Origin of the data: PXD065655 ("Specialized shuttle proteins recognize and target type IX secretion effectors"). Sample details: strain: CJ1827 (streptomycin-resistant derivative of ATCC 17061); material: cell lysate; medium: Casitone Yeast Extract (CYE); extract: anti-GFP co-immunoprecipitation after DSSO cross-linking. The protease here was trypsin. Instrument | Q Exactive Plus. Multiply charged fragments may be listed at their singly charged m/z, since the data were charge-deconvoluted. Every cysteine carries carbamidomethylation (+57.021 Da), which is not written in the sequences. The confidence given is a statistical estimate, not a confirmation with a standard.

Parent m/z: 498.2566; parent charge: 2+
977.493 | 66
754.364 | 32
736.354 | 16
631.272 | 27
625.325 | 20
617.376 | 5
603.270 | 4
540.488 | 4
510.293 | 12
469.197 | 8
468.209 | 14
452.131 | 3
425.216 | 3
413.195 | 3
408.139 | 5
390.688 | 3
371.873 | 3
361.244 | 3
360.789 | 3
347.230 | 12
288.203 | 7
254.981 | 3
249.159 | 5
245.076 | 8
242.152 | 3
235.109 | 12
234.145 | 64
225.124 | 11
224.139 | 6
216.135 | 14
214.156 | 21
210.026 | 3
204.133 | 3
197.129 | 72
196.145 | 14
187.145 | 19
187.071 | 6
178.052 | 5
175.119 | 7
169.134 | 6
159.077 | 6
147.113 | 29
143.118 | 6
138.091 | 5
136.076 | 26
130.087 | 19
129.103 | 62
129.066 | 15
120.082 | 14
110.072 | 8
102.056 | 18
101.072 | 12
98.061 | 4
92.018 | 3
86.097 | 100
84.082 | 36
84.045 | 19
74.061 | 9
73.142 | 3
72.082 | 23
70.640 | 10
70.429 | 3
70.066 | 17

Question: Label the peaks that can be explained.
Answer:
84.045	imm(E-H2O)
84.082	imm(K-NH3)
86.097	imm(L/I)
101.072	a1
102.056	imm(E)
129.103	y1-H2O
130.087	y1-NH3
136.076	imm(Y)
147.113	y1
214.156	a2
216.135	y2-H2O
224.139	b2-H2O
225.124	b2-NH3
234.145	y2
242.152	b2
245.076	internal ED
347.230	y3
408.139	internal EDY
468.209	b4-H2O
469.197	b4-NH3
510.293	y4
625.325	y5
631.272	b5-H2O
736.354	y6-H2O
754.364	y6

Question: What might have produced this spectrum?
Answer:
1) QIEDYISK, high

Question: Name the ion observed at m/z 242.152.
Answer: m/z 242.152 is due to b2, that is, the first 2 residues (QI), charge 1+.

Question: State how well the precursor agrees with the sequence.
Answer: Expected m/z 498.2558; deviation +1.5 ppm.